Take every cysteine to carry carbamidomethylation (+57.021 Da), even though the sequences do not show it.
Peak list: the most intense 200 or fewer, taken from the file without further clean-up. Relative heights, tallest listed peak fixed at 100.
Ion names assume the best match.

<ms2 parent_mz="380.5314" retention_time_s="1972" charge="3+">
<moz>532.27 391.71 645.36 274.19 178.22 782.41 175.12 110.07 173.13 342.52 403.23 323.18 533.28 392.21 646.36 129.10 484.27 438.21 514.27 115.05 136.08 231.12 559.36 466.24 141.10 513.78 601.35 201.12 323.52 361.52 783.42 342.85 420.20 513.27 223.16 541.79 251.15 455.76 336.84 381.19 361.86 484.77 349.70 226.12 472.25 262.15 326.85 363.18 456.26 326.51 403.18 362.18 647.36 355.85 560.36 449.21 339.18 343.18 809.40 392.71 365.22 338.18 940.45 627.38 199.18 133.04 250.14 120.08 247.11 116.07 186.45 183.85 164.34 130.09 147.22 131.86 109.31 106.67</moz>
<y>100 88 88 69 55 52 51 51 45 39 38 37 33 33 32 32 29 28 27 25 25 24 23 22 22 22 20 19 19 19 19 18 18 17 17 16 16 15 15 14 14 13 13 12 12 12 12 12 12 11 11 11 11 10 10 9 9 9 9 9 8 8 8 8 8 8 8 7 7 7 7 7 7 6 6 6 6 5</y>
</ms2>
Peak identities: 175.12 (y1 +R), 274.19 (y2 +V), 403.23 (y3 +E), 532.27 (y4 +E), 645.36 (y5 +I), 323.18 (y5^2+), 782.41 (y6 +H), 391.71 (y6^2+), 514.27 (y4-H2O), 223.16 (internal HI-CO), 251.15 (internal HI), 110.07 (imm H), 392.21 (y6^2+ isotope), 392.71 (y6^2+ 2nd isotope), 533.28 (y4 isotope), 646.36 (y5 isotope), 647.36 (y5 2nd isotope), 783.42 (y6 isotope)
Sequences that fit:
1. DK[GG]HIEEVR	99%
Mods: a diglycine remnant of ubiquitin on K2 | Formula: C47H78N16O17 | Calculated mass: 1138.5731 Da | Cleavages seen: 6 of 7 | Species: Homo sapiens | Measured neutral mass: 1138.572 Da | Residues the ladder does not order: D1-K2

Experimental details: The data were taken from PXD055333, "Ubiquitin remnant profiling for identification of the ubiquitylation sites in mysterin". This one is from Homo sapiens. Sample details: strain: HEK293T; material: cells; extract: K-ε-GG ubiquitin remnant peptide enrichment. Proteins were cut into peptides with trypsin. Acquired on Orbitrap Fusion Lumos with HCD.